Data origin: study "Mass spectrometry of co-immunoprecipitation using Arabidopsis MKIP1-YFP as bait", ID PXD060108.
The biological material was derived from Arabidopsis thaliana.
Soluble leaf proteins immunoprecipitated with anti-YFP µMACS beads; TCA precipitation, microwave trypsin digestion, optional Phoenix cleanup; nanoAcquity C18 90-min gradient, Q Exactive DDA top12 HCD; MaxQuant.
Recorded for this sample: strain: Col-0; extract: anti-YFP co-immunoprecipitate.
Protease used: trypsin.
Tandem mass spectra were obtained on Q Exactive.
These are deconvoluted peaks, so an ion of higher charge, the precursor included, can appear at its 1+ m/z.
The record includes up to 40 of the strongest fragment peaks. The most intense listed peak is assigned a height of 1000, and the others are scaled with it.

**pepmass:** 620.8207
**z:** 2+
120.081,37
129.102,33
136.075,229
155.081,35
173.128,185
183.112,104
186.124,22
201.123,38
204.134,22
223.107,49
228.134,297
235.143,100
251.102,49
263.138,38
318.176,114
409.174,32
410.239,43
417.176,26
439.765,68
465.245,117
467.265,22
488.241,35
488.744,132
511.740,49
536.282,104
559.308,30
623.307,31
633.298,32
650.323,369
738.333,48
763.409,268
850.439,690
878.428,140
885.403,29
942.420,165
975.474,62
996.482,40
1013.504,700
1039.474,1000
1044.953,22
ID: GAVYSLNAFNGK
Estimated probability: 99%
Elemental formula: C56H85N15O17
Calculated monoisotopic mass: 1239.6248 Da
Matched intensity: 65%
Bonds covered: 8 of 11
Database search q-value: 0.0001
Residues the ladder does not order: G1-V3, G11-K12
Peak identities: y2 (204.134) | y3 (318.176) | y4 (465.245) | y5 (536.282) | y6 (650.323) | y7 (763.409) | y8 (850.439) | y9 (1013.504) | b3 (228.134) | y1-H2O (129.102) | y2-H2O (186.124) | y6-NH3 (633.298) | y9-NH3 (996.482) | internal SL-CO (173.128) | internal SL-H2O (183.112) | internal SL (201.123) | internal YS-CO (223.107) | internal VY-CO (235.143) | internal YS (251.102) | internal VY (263.138) | immonium F (120.081) | immonium Y (136.075)